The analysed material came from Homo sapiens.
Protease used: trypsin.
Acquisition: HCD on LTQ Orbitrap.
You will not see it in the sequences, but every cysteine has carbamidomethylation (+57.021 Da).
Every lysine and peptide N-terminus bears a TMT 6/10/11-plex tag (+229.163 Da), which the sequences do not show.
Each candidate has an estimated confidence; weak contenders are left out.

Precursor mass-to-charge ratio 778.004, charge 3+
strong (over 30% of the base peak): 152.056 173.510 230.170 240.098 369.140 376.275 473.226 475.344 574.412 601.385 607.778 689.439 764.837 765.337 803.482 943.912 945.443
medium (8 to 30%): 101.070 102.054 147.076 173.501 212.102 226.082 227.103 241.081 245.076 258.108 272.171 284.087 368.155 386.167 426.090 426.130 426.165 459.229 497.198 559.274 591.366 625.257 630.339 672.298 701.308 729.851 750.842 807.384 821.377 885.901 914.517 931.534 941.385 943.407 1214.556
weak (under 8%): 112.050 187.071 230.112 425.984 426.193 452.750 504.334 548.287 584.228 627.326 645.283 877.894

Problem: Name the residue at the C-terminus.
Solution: Glutamine, written Q.

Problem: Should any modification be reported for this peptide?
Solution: Nope.

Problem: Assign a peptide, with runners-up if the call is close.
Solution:
  REDEGEPGDEGQLEDEGNQ [0.99]

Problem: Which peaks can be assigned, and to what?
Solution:
* 101.070 = immonium Q
* 102.054 = immonium E
* 147.076 = y(1)
* 230.170 = tag ion
* 473.226 = b(6)++
* 584.228 = internal PGDEGQ
* 607.778 = b(9)++
* 630.339 = b(3)
* 672.298 = b(10)++
* 764.837 = b(12)++
* 765.337 = b(12)++ M+1
* 821.377 = b(13)++
* 885.901 = b(14)++
* 943.407 = b(15)++
* 943.912 = b(15)++ M+1
* 945.443 = b(6)
* 1214.556 = b(9)

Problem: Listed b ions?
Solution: b3, b6, b9, b10, b12, b13, b14 and b15.

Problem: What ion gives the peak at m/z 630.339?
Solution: Identity of m/z 630.339: b(3) - the first 3 residues (RED), charge 1+.

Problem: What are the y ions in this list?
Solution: y1.